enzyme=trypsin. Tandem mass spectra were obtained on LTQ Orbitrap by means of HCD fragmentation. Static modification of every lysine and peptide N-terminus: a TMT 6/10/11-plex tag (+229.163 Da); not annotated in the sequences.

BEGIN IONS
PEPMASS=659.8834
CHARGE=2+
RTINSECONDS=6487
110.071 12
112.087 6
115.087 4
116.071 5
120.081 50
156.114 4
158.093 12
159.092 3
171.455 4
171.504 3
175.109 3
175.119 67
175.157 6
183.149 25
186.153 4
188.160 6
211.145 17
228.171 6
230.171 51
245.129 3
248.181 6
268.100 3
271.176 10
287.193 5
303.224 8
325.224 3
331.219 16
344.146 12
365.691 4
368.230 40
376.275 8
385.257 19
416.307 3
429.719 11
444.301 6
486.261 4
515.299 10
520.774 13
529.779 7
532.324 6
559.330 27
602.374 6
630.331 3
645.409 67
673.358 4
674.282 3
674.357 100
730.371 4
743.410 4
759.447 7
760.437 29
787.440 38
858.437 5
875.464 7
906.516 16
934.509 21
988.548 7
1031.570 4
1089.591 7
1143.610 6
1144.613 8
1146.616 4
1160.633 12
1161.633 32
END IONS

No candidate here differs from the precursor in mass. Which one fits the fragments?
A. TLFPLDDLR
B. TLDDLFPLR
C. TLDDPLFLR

B

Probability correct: 99%
Assignments: 175.12: y_1+, 385.26: y_3+, 532.32: y_4+, 645.41: y_5+, 760.44: y_6+, 875.46: y_7+, 988.55: y_8+, 331.22: b_1+, 444.30: b_2+, 559.33: b_3+, 674.36: b_4+, 787.44: b_5+, 934.51: b_6+, 1031.57: b_7+, 158.09: y_1-NH3+, 271.18: y_2-NH3+, 368.23: y_3-NH3+, 515.30: y_4-NH3+, 743.41: y_6-NH3+, 858.44: y_7-NH3+, 429.72: y_7-NH3++, 486.26: y_8-NH3++, 303.22: a_1+, 416.31: a_2+, 759.45: a_5+, 906.52: a_6+, 183.15: internal-PL-CO, 211.15: internal-PL, 245.13: internal-FP, 344.15: internal-LDD, 112.09: imm R-NH3, 120.08: imm F, 230.17: intact tag